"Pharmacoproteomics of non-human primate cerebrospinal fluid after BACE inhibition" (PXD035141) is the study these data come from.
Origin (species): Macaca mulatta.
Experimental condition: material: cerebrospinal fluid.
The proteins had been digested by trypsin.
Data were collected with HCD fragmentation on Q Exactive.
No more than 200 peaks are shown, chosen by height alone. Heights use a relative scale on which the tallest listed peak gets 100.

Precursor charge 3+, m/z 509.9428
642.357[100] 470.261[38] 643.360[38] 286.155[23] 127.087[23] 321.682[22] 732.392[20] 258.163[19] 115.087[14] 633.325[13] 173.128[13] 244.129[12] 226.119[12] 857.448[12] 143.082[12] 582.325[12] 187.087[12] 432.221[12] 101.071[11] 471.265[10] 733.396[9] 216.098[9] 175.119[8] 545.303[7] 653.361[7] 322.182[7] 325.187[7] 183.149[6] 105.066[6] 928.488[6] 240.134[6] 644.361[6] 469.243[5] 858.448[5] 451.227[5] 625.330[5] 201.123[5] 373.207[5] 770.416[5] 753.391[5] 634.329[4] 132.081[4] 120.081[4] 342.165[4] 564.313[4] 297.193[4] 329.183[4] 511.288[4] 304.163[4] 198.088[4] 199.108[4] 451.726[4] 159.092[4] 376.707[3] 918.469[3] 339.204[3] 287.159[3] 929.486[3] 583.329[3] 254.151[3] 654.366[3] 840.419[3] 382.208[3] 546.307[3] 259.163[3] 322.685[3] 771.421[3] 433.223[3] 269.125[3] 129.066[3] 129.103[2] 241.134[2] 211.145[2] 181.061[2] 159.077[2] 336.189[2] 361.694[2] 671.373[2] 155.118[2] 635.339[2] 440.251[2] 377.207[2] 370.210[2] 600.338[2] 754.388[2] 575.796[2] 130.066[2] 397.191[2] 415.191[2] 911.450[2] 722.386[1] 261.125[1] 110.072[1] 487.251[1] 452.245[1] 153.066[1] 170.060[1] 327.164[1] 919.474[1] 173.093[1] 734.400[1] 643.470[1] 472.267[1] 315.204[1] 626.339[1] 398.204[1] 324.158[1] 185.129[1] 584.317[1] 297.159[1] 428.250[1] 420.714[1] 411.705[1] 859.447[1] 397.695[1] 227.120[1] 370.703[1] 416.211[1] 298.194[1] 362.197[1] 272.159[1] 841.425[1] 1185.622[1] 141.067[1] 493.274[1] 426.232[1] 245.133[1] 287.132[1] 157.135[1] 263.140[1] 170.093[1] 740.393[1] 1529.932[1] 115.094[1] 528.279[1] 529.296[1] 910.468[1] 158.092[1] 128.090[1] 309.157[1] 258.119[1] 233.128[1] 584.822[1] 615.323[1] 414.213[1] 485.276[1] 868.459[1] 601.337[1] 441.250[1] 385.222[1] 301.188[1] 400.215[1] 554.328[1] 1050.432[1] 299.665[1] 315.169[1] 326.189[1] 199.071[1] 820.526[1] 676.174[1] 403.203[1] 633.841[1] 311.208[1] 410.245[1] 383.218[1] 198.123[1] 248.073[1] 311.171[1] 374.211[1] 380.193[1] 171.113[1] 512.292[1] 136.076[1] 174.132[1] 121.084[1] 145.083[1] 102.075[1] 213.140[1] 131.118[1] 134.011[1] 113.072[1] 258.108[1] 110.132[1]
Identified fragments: 101.071 (immonium Q), 102.075 (immonium Q isotope), 115.087 (a_2), 141.067 (internal-AS-18), 143.082 (b_2), 157.135 (internal-LA-28), 158.092 (y_1-17), 159.077 (internal-AS), 173.093 (internal-AT), 173.128 (internal-TV-28), 174.132 (internal-TV-28 isotope), 175.119 (y_1), 183.149 (internal-PL-28), 185.129 (internal-LA), 198.088 (internal-SQ-18), 201.123 (internal-TV), 211.145 (internal-PL), 216.098 (internal-SQ), 226.119 (b_3-18), 227.120 (b_3-18 isotope), 244.129 (b_3), 245.133 (b_3 isotope), 254.151 (internal-ATV-18), 258.108 (internal-QE), 272.159 (internal-ATV), 286.155 (y_2-18), 287.132 (y_2-17), 287.159 (y_2-18 isotope), 304.163 (y_2), 321.682 (y_5(2+)), 322.182 (y_5(2+) isotope), 322.685 (y_5(2+) 2nd isotope), 325.187 (b_4-18), 326.189 (b_4-18 isotope), 329.183 (internal-ATVG), 339.204 (internal-QPL), 376.707 (y_6-18(2+)), 377.207 (y_6-18(2+) isotope), 382.208 (b_5-18), 400.215 (b_5), 414.213 (y_3-18), 415.191 (y_3-17), 420.714 (y_7-17(2+)), 426.232 (internal-SQPL), 432.221 (y_3), 433.223 (y_3 isotope), 469.243 (b_6-18), 487.251 (b_6), 528.279 (y_4-17), 545.303 (y_4), 546.307 (y_4 isotope), 582.325 (b_7-18), 583.329 (b_7-18 isotope), 600.338 (b_7), 601.337 (b_7 isotope), 625.330 (y_5-17), 626.339 (y_5-17 isotope), 633.841 (y_12-18(2+)), 642.357 (y_5), 643.360 (y_5 isotope), 644.361 (y_5 2nd isotope), 653.361 (b_8-18), 654.366 (b_8-18 isotope), 671.373 (b_8), 740.393 (b_9-18), 753.391 (y_6-17), 754.388 (y_6-17 isotope), 770.416 (y_6), 771.421 (y_6 isotope), 840.419 (y_7-17), 841.425 (y_7-17 isotope), 857.448 (y_7), 858.448 (y_7 isotope), 859.447 (y_7 2nd isotope), 868.459 (b_10-18), 910.468 (y_8-18), 928.488 (y_8), 929.486 (y_8 isotope), 1185.622 (y_11)
Best candidate: AATVGSLASQPLQER
How sure: 99%
Modifications: none
Elemental formula: C64H110N20O23
Precursor error: +0.9 ppm
Explained intensity: 62%
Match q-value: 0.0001
From protein: Apolipoprotein E (APOE, Q28502)
Precursor neutral mass: 1526.807 Da
Order taken from the database: none
Apparently also in the isolation window: VWVYPPEK (2+, m/z 509.27): 373.207 (y_3), 385.222 (b_3), 470.261 (y_4), 633.325 (y_5), 732.392 (y_6), 918.469 (y_7)